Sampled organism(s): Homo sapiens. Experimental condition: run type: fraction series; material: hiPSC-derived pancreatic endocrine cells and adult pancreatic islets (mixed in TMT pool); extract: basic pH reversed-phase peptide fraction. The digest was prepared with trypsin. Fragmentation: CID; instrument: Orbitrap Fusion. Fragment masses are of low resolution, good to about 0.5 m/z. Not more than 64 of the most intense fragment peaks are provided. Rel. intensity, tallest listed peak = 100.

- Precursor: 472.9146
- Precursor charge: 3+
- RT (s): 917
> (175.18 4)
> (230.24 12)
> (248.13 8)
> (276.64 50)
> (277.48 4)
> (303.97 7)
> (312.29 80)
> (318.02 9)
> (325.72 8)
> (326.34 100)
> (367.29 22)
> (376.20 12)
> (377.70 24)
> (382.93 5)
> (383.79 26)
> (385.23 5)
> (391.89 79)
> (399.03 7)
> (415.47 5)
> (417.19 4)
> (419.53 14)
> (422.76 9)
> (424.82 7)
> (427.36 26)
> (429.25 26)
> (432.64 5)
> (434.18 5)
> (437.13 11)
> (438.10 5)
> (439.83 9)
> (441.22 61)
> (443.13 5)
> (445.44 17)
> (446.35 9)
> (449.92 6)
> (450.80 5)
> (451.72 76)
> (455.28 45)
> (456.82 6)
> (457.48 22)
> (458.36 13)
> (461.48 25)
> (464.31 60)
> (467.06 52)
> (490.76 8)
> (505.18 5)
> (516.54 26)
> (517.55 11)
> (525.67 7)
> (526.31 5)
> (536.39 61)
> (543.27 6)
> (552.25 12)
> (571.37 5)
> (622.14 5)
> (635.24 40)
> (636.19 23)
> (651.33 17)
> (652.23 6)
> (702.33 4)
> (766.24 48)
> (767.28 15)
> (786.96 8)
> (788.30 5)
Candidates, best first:
1) [TMT6plex]-M[Oxidation]EEFVC[Carbamidomethyl]K[TMT6plex] (fair)
Fragment assignments:
376.20: y1
391.89: y4²⁺ or b4²⁺
441.22: b5²⁺
467.06: precursor-H2O³⁺
536.39: y2
635.24: y3 or b3